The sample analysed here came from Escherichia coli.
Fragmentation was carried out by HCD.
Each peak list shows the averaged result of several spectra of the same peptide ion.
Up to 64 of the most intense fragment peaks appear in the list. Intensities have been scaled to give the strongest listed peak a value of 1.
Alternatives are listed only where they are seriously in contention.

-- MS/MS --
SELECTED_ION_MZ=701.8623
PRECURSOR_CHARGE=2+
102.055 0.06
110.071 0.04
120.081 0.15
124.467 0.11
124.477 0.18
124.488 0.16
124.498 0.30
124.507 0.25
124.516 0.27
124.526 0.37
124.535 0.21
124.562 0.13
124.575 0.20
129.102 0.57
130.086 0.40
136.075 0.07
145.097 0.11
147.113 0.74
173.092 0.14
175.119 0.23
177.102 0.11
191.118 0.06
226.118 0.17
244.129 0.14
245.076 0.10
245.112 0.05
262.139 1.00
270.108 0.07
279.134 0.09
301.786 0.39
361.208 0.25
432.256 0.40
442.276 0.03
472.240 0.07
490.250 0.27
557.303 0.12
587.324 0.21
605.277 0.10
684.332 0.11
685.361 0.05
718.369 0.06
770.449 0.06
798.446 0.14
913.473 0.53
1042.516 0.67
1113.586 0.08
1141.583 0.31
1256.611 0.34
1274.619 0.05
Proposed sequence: TALRDQIDEVDK
Reliability: 0.99
Elemental formula: C58H99N17O23
Backbone bonds with an ion: 9 of 11
Species: Escherichia coli
Assignments:
* 147.113 = y1
* 262.139 = y2
* 361.208 = y3
* 490.250 = y4
* 605.277 = y5
* 173.092 = b2
* 442.276 = b4
* 557.303 = b5
* 685.361 = b6
* 798.446 = b7
* 913.473 = b8
* 1042.516 = b9
* 1141.583 = b10
* 1256.611 = b11
* 129.102 = y1-H2O
* 130.086 = y1-NH3
* 244.129 = y2-H2O
* 245.112 = y2-NH3
* 472.240 = y4-H2O
* 145.097 = a2
* 770.449 = a7
* 1113.586 = a10
* 245.076 = int DE
* 102.055 = immonium E